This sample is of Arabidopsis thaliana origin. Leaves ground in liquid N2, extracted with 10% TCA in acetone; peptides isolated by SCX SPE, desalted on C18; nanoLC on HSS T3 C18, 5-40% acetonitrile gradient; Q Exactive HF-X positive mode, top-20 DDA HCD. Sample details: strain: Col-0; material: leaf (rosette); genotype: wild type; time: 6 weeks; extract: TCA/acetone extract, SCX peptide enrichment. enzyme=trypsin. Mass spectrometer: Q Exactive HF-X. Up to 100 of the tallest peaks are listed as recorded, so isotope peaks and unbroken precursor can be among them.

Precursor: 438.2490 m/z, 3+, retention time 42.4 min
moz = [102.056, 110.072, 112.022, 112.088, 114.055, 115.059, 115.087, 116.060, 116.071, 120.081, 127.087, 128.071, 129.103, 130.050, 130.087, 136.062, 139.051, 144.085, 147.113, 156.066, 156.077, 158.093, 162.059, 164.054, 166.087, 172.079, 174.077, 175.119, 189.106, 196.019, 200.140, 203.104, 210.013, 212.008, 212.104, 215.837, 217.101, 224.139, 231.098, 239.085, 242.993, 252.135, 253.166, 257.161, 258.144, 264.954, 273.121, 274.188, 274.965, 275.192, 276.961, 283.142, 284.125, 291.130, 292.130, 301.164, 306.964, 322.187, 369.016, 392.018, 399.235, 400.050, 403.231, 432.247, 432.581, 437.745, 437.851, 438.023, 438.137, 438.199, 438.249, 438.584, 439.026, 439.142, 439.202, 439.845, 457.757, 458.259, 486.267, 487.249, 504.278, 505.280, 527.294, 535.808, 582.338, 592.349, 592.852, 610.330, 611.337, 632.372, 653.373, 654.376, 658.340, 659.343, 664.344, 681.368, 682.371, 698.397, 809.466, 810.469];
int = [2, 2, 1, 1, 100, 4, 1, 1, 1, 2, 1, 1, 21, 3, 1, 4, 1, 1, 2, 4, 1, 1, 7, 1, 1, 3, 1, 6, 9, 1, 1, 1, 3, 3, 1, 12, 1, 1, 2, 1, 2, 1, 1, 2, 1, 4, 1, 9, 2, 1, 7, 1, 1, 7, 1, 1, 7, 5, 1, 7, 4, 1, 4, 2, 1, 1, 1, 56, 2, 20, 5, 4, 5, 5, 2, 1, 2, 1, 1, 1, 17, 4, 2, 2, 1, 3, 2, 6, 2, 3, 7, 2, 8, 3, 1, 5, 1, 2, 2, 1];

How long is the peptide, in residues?
The peptide has 11 residues.

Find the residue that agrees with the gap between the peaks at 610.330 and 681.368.
The interval measures 71.038 and matches alanine (A), residue mass 71.037.

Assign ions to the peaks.
- 175.119: y(1) +R
- 274.188: y(2) +V
- 403.231: y(3) +E
- 504.278: y(4) +T
- 632.372: y(5) +K
- 457.757: y(8)++ +PNA
- 535.808: y(9)++ +R
- 592.349: y(10)++ +L
- 130.050: b(1) +(ac)-S
- 399.235: b(3) +LR
- 610.330: b(5) +PN
- 681.368: b(6) +A
- 809.466: b(7) +K
- 158.093: y(1)-NH3
- 257.161: y(2)-NH3
- 486.267: y(4)-H2O
- 487.249: y(4)-NH3
- 527.294: y(9)-NH3++
- 664.344: b(6)-NH3
- 102.056: a(1)
- 582.338: a(5)
- 653.373: a(6)
- 432.247: precursor-H2O+++
- 438.249: precursor+++
- 283.142: PNA internal
- 458.259: KTEV internal
- 112.088: imm R-NH3
- 275.192: y(2) isotope
- 432.581: precursor-H2O+++ isotope
- 438.584: precursor+++ isotope
- 505.280: y(4) isotope
- 592.852: y(10)++ isotope
- 611.337: b(5) isotope
- 654.376: a(6) isotope
- 682.371: b(6) isotope
- 810.469: b(7) isotope

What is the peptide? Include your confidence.
#1 (ac)-SLRPNAKTEVR [very strong]

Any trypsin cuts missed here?
1 missed, following K7.

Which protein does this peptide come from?
Importin subunit alpha-1 (IMPA1, Q96321), residues 2 to 12 (other genes whose proteins hold it: 3).

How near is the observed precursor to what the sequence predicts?
The deviation from the calculated m/z of 438.2492 is -0.6 ppm.